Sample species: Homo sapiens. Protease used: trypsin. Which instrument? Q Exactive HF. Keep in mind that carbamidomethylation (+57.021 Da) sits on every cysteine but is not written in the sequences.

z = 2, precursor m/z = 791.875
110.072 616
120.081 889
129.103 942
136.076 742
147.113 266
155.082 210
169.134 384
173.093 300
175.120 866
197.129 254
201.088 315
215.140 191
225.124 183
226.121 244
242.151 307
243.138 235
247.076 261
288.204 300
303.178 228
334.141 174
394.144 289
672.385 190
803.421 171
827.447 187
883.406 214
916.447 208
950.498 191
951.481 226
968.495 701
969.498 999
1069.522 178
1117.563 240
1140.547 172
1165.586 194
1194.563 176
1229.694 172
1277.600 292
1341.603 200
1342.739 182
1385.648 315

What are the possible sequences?
IQM(ox)DQ(deam)FMQQLQR 95%

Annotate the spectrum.
120.08 is imm F; 175.12 is y1; 225.12 is b2-NH3; 242.15 is b2; 303.18 is y2; 672.39 is y5; 803.42 is y6; 950.50 is y7; 1194.56 is y9; 1277.60 is y10-CH4SO; 1341.60 is y10

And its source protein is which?
Laminin subunit gamma-2 (LAMC2, Q13753), residues 618 to 629.

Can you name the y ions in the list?
y1, y2, y5, y6, y7, y9 and y10.